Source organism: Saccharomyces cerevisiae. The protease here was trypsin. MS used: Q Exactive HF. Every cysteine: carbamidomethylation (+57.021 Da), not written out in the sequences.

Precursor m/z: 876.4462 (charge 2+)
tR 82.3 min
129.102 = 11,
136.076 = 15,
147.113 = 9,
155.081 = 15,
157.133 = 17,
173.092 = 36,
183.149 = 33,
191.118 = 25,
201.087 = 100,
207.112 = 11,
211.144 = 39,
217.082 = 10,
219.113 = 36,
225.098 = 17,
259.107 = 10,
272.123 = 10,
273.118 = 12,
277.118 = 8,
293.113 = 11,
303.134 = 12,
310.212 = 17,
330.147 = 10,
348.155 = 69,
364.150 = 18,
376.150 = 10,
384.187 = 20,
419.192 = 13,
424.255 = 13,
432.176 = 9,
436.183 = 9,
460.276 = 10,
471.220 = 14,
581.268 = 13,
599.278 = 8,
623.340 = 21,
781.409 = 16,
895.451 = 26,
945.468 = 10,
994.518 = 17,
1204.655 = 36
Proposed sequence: AEFAEPLVNSAYEAIK (99%)
Modifications: none | Formula: C80H122N18O26 | Theoretical neutral mass: 1750.8778 Da | Error: +0.0 ppm | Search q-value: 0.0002 | From protein: Importin subunit beta-4 (KAP123, P40069) | Precursor neutral mass: 1750.878 Da | Residues whose order the peaks leave open: A1-E2, P6-L7, S10-A11, E13-I15
Matched peaks:
201.087,b2+
348.155,b3+
211.144,int. PL
1204.655,y11+
173.092,a2+
219.113,int. FA
183.149,int. PL-CO
895.451,y8+
191.118,int. FA-CO
623.340,y5+
364.150,int. AYE
994.518,y9+
310.212,int. PLV
781.409,y7+
136.076,imm. Y
419.192,b4+
424.255,int. PLVN
273.118,int. NSA
293.113,int. YE
129.102,y1-H2O+
460.276,y4+
259.107,int. EF-H2O
330.147,b3-H2O+
436.183,int. NSAY
147.113,y1+
277.118,int. EF